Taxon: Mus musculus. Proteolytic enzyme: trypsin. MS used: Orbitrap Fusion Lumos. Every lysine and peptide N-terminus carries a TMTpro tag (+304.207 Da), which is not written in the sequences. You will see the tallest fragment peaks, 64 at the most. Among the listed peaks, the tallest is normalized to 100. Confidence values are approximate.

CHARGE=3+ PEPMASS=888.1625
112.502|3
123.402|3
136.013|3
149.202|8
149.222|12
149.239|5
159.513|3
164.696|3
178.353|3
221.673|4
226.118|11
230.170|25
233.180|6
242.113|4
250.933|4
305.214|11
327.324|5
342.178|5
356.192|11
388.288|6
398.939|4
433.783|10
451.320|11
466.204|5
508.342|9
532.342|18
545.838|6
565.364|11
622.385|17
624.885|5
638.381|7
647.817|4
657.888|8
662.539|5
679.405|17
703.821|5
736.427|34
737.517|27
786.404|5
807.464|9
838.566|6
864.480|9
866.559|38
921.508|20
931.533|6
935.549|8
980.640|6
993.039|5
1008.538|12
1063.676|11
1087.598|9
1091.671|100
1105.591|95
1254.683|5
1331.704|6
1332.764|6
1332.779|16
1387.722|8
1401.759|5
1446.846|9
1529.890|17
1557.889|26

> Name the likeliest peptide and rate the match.
KEPQPSGPQPSGGAGGGGGK
Probability correct: 0.99

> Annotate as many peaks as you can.
226.118 -> internal PQ; 242.113 -> internal PSG; 305.214 -> intact tag; 433.783 -> b2^2; 451.320 -> y1; 508.342 -> y2; 565.364 -> y3; 622.385 -> y4; 638.381 -> b6^2; 657.888 -> b7-H2O^2; 679.405 -> y5; 736.427 -> y6; 737.517 -> b1; 786.404 -> y16^2; 807.464 -> y7; 838.566 -> a2; 864.480 -> y8; 866.559 -> b2; 921.508 -> y9; 1008.538 -> y10; 1063.676 -> a4; 1091.671 -> b4; 1105.591 -> y11; 1332.779 -> b7; 1387.722 -> y14; 1529.890 -> a9; 1557.889 -> b9

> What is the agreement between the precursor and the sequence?
Error 0.0 ppm vs. calculated m/z 888.1625.